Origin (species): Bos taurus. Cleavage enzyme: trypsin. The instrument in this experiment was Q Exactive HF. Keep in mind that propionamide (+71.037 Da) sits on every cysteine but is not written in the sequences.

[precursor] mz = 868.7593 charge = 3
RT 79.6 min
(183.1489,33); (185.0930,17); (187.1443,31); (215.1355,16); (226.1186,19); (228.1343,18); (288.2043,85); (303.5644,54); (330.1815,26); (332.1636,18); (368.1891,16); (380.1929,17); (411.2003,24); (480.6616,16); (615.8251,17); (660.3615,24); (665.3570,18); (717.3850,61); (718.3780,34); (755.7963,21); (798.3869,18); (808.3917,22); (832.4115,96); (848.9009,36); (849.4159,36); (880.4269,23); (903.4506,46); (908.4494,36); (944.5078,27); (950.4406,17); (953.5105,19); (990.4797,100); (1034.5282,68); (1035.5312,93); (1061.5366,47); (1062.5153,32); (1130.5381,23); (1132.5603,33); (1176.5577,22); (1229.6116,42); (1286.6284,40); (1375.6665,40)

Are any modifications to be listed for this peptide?
None.

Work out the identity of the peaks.
mz,ion
288.2043,y2
660.3615,y6
717.3850,y7
832.4115,y8
903.4506,y9
990.4797,y10
1061.5366,y11
1132.5603,y12
1229.6116,y13
1286.6284,y14
848.9009,y20 2+
665.3570,b6
908.4494,b9
1062.5153,b11
1176.5577,b13
1375.6665,b16
330.1815,b3-H2O
1034.5282,a11
226.1186,internal AGP
228.1343,internal GLG

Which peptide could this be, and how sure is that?
FSLFGLGGEPGGGAAGPAASADGGTVDLR
Probability correct: 0.99

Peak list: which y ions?
y2, y6, y7, y8, y9, y10, y11, y12, y13, y14 and y20.